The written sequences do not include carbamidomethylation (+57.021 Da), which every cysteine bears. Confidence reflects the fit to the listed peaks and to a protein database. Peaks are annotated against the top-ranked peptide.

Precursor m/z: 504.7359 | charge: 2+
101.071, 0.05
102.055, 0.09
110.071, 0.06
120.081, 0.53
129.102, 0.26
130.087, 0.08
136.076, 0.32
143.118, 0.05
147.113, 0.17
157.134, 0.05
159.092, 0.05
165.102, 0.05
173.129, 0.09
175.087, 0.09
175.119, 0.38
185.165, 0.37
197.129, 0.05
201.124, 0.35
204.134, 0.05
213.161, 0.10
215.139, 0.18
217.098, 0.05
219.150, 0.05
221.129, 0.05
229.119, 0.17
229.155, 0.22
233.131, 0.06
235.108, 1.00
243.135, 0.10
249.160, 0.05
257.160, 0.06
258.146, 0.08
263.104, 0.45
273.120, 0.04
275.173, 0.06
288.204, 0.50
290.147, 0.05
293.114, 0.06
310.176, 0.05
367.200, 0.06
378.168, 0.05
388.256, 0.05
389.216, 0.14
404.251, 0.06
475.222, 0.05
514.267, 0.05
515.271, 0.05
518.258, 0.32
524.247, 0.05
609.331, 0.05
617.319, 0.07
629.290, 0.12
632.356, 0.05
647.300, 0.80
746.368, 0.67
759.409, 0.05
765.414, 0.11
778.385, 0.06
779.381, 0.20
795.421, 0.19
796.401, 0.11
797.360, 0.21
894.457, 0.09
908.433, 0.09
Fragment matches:
* 175.119 = y1 +R
* 290.147 = y2 +N[Deamidated]
* 389.216 = y3 +V
* 518.258 = y4 +E
* 647.300 = y5 +E
* 746.368 = y6 +V
* 263.104 = b2 +DF
* 273.120 = y2-NH3
* 629.290 = y5-H2O
* 235.108 = a2
* 201.124 = internal-VE-CO
* 229.119 = internal-VE
* 102.055 = imm(E)
* 120.081 = imm(F)
Best match: DFVEEVN[Deamidated]R
Confidence: 99%
Modified residues: deamidation on N7 | Formula: C43H65N11O17 | Calculated mass: 1007.4560 Da | Backbone bonds with an ion: 6 of 7 | Precursor neutral mass: 1007.457 Da

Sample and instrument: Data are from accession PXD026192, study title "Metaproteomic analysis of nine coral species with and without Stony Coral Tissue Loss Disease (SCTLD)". Experimental condition: organism: Pseudodiploria clivosa; material: coral nubbin (tissue with skeleton). The proteins were cleaved with trypsin. Tandem mass spectra were obtained on Orbitrap Fusion Lumos.